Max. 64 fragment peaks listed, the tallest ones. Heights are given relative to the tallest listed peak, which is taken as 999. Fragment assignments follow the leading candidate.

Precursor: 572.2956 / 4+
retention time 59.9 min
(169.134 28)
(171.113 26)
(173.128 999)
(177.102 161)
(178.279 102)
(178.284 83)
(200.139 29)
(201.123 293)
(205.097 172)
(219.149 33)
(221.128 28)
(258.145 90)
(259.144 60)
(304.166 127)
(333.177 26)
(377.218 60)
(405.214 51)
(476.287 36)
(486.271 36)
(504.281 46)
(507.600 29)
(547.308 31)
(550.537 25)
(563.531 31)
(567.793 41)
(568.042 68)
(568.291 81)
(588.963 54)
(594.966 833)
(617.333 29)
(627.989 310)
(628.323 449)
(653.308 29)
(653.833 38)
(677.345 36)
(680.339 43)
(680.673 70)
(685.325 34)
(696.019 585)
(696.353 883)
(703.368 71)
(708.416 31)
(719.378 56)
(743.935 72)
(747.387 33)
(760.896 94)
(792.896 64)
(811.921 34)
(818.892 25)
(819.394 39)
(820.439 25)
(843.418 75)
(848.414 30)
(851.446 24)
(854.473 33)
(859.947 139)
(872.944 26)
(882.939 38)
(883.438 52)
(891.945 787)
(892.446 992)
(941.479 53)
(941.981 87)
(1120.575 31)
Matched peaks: 333.177 (y3), 547.308 (y5), 854.473 (y8), 1120.575 (y10), 617.333 (y11^2), 719.378 (y13^2), 792.896 (y14^2), 843.418 (y15^2), 891.945 (y16^2), 594.966 (y16^3), 941.479 (y17^2), 627.989 (y17^3), 696.019 (y19^3), 550.537 (y20^4), 201.123 (b2), 258.145 (b3), 405.214 (b4), 504.281 (b5), 760.896 (y14-CH4SO^2), 859.947 (y16-CH4SO^2), 882.939 (y16-H2O^2), 883.438 (y16-NH3^2), 486.271 (b5-H2O), 173.128 (a2), 377.218 (a4), 476.287 (a5), 567.793 (parent-H2O^4), 568.042 (parent-NH3^4), 171.113 (int. IG), 177.102 (int. GF-CO), 205.097 (int. GF), 304.166 (int. GFV), 568.291 (parent-NH3^4 13C), 628.323 (y17^3 13C), 696.353 (y19^3 13C), 892.446 (y16^2 13C), 941.981 (y17^2 13C)
Proposed sequence: SIGFVPTM(ox)GFLHEGHLTLADK
Confidence: 0.99
Runners-up: none found
Modifications: oxidation on M8
Molecular formula: C104H160N26O30S
Precursor error: +0.8 ppm
Backbone bonds with an ion: 13 of 20
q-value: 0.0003
Source protein: Pantothenate synthetase (panC, P52998)
Location: 23-43
Protein's organism: Bacillus subtilis

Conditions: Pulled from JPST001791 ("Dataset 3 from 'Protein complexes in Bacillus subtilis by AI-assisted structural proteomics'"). Species sampled: Bacillus subtilis subsp. subtilis str. 168. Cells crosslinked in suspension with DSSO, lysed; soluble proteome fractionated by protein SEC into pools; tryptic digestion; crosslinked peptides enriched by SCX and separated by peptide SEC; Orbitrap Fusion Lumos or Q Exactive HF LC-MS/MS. Conditions of this sample: strain: 168; material: cells, soluble proteome; treatment: in-cell crosslinking with DSSO; extract: crosslinked peptides enriched by cation exchange and size exclusion chromatography. Protease for the digest: trypsin. The data come from Orbitrap Fusion Lumos.